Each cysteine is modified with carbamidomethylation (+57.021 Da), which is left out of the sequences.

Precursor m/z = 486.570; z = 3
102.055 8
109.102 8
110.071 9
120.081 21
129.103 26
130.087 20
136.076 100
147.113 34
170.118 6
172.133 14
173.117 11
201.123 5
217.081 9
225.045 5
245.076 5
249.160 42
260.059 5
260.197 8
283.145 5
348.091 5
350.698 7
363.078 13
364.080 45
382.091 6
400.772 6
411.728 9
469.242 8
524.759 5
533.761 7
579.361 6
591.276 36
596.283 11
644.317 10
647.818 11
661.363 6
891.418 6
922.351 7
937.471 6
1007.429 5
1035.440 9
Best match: YIDEN(deam)QDRYIK
Est. probability: 95%
Alternatives: YIDENQ(deam)DRYIK (5%)
Elemental formula: C64H96N16O23; Monoisotopic mass: 1456.6834 Da; Order not shown by the fragments: Q6-D7
Assignments under the best match: 147.113 = y1 +K | 260.197 = y2 +I | 579.361 = y4 +RY | 411.728 = y6++ +QD | 937.471 = y7 +N(deam) | 469.242 = y7++ | 533.761 = y8++ +E | 591.276 = y9++ +D | 647.818 = y10++ +I | 1035.440 = b8 | 129.103 = y1-H2O | 130.087 = y1-NH3 | 524.759 = y8-H2O++ | 249.160 = a2 | 217.081 = internal DE-CO | 245.076 = internal DE | 102.055 = immonium E | 136.076 = immonium Y

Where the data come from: Sample: Homo sapiens. Enzyme used for proteolysis: trypsin. Fragmentation by HCD.